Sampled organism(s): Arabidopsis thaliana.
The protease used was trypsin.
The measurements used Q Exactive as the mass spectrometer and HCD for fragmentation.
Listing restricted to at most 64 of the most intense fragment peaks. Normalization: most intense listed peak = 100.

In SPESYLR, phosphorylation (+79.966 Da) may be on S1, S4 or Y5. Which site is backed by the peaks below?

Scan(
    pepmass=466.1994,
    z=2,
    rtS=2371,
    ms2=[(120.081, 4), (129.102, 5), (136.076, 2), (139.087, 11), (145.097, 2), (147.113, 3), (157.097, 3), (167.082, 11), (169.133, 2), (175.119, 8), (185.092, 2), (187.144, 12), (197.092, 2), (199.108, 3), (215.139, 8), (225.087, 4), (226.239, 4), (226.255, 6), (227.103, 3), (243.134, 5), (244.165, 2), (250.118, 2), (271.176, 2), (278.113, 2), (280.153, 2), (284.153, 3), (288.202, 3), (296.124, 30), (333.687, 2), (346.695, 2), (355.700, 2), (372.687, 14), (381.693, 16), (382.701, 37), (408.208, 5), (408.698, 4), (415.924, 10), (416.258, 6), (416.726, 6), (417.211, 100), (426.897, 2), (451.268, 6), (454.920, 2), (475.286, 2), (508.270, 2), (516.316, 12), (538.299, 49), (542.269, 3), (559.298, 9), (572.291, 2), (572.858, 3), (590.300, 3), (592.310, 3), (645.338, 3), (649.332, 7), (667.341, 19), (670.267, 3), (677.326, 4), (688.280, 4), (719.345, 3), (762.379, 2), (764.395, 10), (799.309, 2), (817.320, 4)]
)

Supporting ion data: y(6)++ at 382.701, y(4) at 538.299 and y(5) at 667.341. Fit: S1, not S4. Agreement with y(6)++ at 382.701, y(4) at 538.299 and y(5) at 667.341 is found for S1 but not for Y5. It sits on S1: S(+79.97)PESYLR.

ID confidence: 0.99
Ion assignments:
- 417.211: parent-H3PO4++
- 538.299: y(4)
- 382.701: y(6)++
- 296.124: b(3)-H3PO4
- 667.341: y(5)
- 167.082: b(2)-H3PO4
- 764.395: y(6)
- 175.119: y(1)
- 649.332: y(5)-H2O
- 451.268: y(3)
- 288.202: y(2)
- 227.103: internal PE
- 199.108: internal PE-CO
- 136.076: immonium Y
- 271.176: y(2)-NH3